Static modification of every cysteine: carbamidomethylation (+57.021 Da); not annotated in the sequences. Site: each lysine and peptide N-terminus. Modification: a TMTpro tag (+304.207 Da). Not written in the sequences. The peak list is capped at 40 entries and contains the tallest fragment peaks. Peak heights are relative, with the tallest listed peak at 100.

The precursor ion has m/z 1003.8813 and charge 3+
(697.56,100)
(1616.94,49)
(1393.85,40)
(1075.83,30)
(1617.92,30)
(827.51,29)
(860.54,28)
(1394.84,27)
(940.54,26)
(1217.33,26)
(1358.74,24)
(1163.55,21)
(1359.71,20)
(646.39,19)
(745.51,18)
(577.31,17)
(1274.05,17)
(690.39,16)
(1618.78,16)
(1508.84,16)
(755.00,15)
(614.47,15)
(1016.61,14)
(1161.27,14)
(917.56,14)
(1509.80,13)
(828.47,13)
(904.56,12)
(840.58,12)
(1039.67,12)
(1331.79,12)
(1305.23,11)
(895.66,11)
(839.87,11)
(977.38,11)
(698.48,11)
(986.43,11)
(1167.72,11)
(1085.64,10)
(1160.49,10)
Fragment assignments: 577.31: y5; 646.39: b3; 690.39: y6; 697.56: y12++; 745.51: b4; 755.00: y13++; 827.51: y7; 828.47: y7 isotope; 839.87: y15++; 860.54: b5; 895.66: y16-H2O++; 904.56: y16++; 917.56: b6; 940.54: y8; 986.43: b16++; 1016.61: b7; 1039.67: y9; 1075.83: y20++; 1085.64: b8-H2O; 1160.49: b19++; 1167.72: y10; 1217.33: b20++; 1274.05: b21++; 1331.79: b10; 1393.85: y12; 1394.84: y12 isotope; 1508.84: y13; 1509.80: y13 isotope; 1616.94: b13; 1617.92: b13 isotope
Match: LVEVN[Deamidated]GVSVEGLDPEQVIHILAMSR
Match confidence: confident
PTMs: deamidation on N5 | Elemental formula: C126[13C]7H222N32[15N]2O42S | Precursor error: +1.4 ppm | Matched intensity: 81% | Bonds covered: 16 of 24 | Protein: MAGUK p55 subfamily member 4 (MPP4, Q96JB8) | Location: 200-224 | Order taken from the database: L1-E3, S8-V9, G11-L12, P14-E15, A22-R25

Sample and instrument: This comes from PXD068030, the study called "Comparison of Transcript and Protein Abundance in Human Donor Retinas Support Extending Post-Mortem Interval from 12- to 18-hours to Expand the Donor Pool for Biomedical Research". Sample from Homo sapiens. The sample: material: retina (macular punch inferior to fovea); mixed in multiplex: post-mortem interval 12 h and 18 h, 7 donors; fraction: high pH fraction 29% acetonitrile. Proteins were digested with trypsin. The spectra come from Orbitrap Eclipse, and fragmentation was by CID. Low-resolution MS/MS; allow 0.5 m/z on fragment masses.